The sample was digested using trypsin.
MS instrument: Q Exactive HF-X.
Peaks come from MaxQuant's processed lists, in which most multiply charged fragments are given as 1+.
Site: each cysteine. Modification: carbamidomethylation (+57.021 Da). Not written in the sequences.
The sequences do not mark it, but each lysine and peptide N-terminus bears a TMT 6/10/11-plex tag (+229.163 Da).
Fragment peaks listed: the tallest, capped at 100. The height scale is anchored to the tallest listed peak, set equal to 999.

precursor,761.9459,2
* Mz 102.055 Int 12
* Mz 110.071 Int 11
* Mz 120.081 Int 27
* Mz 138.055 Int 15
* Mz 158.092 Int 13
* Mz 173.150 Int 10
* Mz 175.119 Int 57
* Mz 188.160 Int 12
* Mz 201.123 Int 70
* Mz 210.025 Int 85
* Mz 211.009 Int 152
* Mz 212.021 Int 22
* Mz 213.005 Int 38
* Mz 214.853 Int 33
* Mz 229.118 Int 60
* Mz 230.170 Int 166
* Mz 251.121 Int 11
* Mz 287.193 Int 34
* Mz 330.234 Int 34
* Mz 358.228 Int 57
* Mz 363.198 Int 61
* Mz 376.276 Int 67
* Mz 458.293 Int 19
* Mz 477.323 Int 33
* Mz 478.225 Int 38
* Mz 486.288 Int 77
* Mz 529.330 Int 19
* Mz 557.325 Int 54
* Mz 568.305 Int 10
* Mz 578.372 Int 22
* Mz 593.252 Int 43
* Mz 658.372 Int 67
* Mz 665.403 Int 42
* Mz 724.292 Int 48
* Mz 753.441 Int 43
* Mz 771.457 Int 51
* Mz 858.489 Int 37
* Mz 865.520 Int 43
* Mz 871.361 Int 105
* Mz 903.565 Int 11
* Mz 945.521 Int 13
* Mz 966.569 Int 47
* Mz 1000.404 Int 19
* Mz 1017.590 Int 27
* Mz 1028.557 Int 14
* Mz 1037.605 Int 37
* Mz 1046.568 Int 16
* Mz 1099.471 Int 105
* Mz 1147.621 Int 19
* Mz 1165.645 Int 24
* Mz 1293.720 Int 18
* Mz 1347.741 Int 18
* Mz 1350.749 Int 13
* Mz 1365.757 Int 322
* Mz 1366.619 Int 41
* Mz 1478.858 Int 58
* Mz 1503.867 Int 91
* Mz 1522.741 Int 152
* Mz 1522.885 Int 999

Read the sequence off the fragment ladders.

Taking the precursor at m/z 761.9459 with its charge of 2+, we get a neutral mass of 1521.877 Da.

The y series goes from the C-terminus, and its starting value is water plus a proton (19.018):
y1 376.276: +357.258 = K(+229.16)
y2 477.323: +101.047 = T
y3 578.372: +101.049 = T
y4 665.403: +87.031 = S
y6 865.520: +200.117 = a gap that may be L/I + S, or T + V (this step gives no order)
y7 966.569: +101.049 = T
y8 1037.605: +71.036 = A
Subtract the last y ion from the whole peptide (MH+): 485.28 = possibly Q + Q, after taking off the terminal +229.16

b ladder, read from the N-terminal end, beginning with a proton (1.007):
b1 287.193: +286.186 = G with the terminal +229.16
b2 358.228: +71.035 = A
b3 486.288: +128.060 = Q
b4 557.325: +71.037 = A
b5 658.372: +101.047 = T
b6 771.457: +113.085 = L/I
b7 858.489: +87.032 = S
b8 945.521: +87.032 = S
b9 1046.568: +101.047 = T
b10 1147.621: +101.053 = T
The last b ion falls 357.25 short of MH+ minus water, which corresponds to K(+229.16)

The assignment is GAQATLSSTTK, and calculation gives its mass as 1521.877 Da. Telling L from I takes more than these masses.

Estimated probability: 0.99
Labelled peaks: {"y1": 376.276, "y2": 477.323, "y3": 578.372, "y4": 665.403, "y6": 865.520, "y7": 966.569, "y8": 1037.605, "b1": 287.193, "b2": 358.228, "b3": 486.288, "b4": 557.325, "b5": 658.372, "b6": 771.457, "b7": 858.489, "b8": 945.521, "b9": 1046.568, "b10": 1147.621, "b9-H2O": 1028.557, "a2": 330.234, "a3": 458.293, "a4": 529.330, "precursor": 1522.885, "tag ion": 230.170}